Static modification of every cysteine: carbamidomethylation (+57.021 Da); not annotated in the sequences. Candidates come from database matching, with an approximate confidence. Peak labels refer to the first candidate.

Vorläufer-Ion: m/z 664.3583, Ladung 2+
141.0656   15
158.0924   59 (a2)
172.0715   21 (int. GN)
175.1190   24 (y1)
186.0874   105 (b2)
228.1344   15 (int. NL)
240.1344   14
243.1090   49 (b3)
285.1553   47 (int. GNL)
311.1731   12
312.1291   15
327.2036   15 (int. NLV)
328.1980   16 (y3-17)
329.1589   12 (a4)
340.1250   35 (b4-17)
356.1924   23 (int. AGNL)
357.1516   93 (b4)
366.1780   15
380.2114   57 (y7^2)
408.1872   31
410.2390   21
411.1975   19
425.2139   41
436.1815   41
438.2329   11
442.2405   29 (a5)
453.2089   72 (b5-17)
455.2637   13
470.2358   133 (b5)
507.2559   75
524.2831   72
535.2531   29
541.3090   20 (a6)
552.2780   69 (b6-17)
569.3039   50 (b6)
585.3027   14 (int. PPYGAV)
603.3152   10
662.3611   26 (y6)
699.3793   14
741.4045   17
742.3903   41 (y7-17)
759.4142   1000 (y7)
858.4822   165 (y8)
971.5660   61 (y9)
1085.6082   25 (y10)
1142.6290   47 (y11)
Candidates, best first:
1) NAGNLVPPYGAVR: very strong
Modified residues: none; Calculated monoisotopic mass: 1326.7044 Da; Precursor mass error: -1.8 ppm; Explained intensity: 83%; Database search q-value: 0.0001; Measured neutral mass: 1326.702 Da

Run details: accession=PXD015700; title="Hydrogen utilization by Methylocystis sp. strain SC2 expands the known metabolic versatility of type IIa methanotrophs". Source species: Methylocystis hydrogenophila. Conditions of this sample: strain: SC2; material: cells. Digestion protease: trypsin. Instrument used: Q Exactive.